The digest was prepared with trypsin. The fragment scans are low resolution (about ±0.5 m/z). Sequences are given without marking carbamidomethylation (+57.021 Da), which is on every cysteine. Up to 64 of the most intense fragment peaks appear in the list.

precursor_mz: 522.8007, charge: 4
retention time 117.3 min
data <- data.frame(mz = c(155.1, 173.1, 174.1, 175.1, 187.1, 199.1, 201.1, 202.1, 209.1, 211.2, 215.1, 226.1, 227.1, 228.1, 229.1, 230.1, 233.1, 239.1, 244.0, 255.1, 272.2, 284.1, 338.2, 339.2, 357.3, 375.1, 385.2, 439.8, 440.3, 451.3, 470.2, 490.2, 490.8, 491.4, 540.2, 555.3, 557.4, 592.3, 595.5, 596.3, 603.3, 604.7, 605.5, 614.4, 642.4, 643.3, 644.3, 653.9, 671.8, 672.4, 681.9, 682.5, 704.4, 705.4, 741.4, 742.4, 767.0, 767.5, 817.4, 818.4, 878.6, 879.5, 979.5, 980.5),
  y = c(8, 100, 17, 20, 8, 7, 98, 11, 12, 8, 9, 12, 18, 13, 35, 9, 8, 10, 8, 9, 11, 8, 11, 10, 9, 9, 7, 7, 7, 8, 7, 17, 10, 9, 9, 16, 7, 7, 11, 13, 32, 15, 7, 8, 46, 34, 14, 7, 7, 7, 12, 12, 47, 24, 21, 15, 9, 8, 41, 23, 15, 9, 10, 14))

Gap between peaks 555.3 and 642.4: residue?
That is a gap of 87.1, so it matches serine (S) (residue mass 87.0).

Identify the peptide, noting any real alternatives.
SLDKLGLGPEVTHVSGLLPR 99%

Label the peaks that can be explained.
173.1 [a2], 175.1 [y1], 201.1 [b2], 255.1 [y2-NH3], 272.2 [y2], 385.2 [y3], 439.8 [y8^2], 490.2 [y9^2], 540.2 [b5-NH3 or y10^2], 555.3 [y5], 557.4 [b5], 596.3 [b6-H2O], 614.4 [b6], 642.4 [y6], 672.4 [y13-H2O^2], 741.4 [y7], 878.6 [y8], 879.5 [y8+i], 979.5 [y9]

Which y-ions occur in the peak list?
y1, y2, y3, y5, y6, y7, y8 and y9.

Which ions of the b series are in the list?
b2, b5 and b6.

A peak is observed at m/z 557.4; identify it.
At m/z 557.4: b5, corresponding to the first 5 residues (SLDKL), charge 1+.